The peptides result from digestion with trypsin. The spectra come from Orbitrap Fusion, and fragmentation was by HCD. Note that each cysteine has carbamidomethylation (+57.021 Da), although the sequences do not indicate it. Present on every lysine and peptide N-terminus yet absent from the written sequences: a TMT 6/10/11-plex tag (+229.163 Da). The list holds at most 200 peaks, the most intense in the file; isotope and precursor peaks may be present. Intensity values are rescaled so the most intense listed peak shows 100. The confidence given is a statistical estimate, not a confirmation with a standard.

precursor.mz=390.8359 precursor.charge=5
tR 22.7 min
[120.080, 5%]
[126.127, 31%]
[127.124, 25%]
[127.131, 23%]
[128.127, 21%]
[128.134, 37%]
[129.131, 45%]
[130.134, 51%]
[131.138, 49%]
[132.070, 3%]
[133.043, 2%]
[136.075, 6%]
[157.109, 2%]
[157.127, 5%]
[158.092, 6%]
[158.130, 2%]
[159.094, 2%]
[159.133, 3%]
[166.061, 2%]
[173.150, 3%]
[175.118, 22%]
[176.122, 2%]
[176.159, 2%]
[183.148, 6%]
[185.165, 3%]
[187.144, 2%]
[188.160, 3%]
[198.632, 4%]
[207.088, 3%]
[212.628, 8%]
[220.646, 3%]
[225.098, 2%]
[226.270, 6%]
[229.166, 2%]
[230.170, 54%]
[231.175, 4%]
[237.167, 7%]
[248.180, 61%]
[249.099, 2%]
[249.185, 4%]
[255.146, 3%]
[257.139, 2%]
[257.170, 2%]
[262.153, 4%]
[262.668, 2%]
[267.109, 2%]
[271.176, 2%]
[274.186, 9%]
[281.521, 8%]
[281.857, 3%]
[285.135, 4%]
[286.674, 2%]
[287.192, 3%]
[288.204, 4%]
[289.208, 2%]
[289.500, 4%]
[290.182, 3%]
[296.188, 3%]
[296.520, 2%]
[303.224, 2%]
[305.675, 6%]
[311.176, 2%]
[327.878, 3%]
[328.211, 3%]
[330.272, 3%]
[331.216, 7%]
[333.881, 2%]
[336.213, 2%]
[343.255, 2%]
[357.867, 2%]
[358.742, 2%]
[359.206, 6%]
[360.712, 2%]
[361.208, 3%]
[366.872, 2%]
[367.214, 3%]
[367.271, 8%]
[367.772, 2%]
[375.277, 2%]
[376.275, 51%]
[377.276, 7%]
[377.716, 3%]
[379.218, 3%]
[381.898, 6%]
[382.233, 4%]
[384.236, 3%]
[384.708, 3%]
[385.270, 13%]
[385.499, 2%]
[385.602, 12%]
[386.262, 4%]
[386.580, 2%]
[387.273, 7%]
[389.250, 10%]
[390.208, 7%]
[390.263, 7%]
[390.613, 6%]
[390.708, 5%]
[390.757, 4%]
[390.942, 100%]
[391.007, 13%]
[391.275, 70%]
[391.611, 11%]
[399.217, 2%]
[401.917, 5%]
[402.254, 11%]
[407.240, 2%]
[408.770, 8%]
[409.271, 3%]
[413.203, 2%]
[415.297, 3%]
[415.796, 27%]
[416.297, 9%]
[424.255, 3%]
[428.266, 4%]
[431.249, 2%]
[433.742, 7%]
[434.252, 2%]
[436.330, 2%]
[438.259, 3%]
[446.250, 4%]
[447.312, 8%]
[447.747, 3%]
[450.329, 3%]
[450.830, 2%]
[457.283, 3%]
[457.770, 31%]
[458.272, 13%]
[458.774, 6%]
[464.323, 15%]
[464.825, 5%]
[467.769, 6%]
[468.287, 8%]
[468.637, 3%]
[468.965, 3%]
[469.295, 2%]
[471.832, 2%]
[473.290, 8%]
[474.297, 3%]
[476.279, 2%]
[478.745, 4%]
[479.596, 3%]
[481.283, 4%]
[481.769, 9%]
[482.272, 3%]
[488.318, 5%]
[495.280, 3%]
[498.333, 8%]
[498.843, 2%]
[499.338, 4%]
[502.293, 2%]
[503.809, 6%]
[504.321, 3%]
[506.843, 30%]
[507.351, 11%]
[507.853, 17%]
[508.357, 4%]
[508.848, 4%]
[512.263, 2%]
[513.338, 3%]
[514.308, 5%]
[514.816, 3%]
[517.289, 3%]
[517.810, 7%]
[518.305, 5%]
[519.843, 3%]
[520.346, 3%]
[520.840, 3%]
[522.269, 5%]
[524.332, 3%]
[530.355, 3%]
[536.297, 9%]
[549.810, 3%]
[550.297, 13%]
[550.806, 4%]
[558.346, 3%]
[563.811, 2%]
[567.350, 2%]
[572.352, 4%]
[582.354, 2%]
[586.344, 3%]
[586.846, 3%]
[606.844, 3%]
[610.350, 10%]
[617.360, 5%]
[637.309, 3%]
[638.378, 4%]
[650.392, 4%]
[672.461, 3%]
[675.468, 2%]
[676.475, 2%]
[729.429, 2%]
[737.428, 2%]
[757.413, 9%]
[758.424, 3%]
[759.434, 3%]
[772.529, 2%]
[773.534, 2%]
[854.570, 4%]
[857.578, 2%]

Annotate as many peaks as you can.
230.170 is whole tag; 376.275 is y1; 130.134 is tag reporter; 131.138 is tag reporter; 129.131 is tag reporter; 128.134 is tag reporter; 126.127 is tag reporter; 415.796 is y3(2+); 127.124 is tag reporter; 127.131 is tag reporter; 128.127 is tag reporter; 464.323 is y4(2+); 402.254 is b2; 610.350 is b4; 757.413 is b5; 416.297 is y3(2+) isotope; 367.271 is y2(2+); 473.290 is b3; 331.216 is b1; 377.276 is y1 isotope; 305.675 is b4(2+); 464.825 is y4(2+) isotope; 120.080 is Imm-F; 231.175 is whole tag isotope; 474.297 is b3 isotope; 447.747 is b6(2+); 519.843 is y5-H2O(2+); 379.218 is b5(2+); 520.346 is y5-H2O(2+) isotope; 303.224 is a1; 582.354 is a4; 512.263 is b7(2+); 367.772 is y2(2+) isotope

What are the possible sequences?
TAAHFHEPPKK (0.99)

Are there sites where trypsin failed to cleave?
1 found, after K10.

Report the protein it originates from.
Probable RNA-binding protein 19 (RBM19, Q9Y4C8), residues 923 to 933.

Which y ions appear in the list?
y1, y2, y3 and y4.